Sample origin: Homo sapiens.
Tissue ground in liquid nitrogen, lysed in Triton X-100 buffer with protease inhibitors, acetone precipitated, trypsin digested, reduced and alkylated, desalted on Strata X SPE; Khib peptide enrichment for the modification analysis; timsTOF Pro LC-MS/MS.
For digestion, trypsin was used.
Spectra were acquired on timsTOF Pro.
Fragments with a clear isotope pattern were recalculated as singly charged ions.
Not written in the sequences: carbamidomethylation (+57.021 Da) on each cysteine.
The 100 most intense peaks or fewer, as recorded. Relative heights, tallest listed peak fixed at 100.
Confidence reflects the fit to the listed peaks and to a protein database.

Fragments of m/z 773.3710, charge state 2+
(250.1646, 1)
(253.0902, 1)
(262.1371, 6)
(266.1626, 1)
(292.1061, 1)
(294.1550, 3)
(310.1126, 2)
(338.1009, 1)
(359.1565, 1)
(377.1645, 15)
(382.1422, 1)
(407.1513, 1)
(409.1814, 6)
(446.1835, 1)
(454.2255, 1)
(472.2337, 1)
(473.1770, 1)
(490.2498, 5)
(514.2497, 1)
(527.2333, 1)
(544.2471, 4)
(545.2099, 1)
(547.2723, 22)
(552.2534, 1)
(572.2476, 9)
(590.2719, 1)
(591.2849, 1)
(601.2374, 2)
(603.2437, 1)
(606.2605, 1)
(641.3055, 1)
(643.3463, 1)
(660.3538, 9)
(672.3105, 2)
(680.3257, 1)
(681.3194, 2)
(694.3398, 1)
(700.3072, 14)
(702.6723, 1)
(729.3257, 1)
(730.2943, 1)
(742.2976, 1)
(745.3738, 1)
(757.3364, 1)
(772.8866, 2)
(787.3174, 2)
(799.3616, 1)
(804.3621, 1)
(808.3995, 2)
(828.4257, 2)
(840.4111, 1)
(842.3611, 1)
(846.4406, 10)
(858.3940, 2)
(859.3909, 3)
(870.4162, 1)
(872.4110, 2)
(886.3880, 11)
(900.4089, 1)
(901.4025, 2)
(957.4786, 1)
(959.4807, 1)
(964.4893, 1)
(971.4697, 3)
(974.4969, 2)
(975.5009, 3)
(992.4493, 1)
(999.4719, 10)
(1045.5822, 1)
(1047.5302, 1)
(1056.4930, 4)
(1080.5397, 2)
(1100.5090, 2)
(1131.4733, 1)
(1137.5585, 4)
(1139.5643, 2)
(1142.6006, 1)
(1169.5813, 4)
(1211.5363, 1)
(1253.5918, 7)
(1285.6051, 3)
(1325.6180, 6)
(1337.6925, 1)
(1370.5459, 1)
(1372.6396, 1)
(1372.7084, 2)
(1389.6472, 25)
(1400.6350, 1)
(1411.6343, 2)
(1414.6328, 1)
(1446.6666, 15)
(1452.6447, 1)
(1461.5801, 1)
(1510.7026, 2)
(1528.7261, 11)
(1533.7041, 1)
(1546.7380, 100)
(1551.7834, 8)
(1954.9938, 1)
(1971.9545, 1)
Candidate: VGHDYQWIGLN[+0.9840]DK (confidence 0.98)
Modifications: deamidation on N11 | Monoisotopic mass: 1544.7260 Da | Precursor error: +1.0 ppm | Share of listed intensity explained: 47% | Backbone bonds with an ion: 11 of 12 | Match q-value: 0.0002 | Source protein: Versican core protein (VCAN, P13611) | Position in protein: 3219-3231 | Measured neutral mass: 1544.727 Da
Peak annotations: 262.1371 y2; 266.1626 a3; 294.1550 b3; 310.1126 int. GHD; 359.1565 y3-18; 377.1645 y3; 409.1814 b4; 472.2337 y4-18; 473.1770 int. GHDY; 490.2498 y4; 547.2723 y5; 572.2476 b5; 660.3538 y6; 672.3105 a6; 700.3072 b6; 828.4257 y7-18; 846.4406 y7; 858.3940 a7; 886.3880 b7; 957.4786 y8-17; 971.4697 a8; 974.4969 y8; 999.4719 b8; 1056.4930 b9; 1137.5585 y9; 1169.5813 b10; 1389.6472 y11; 1446.6666 y12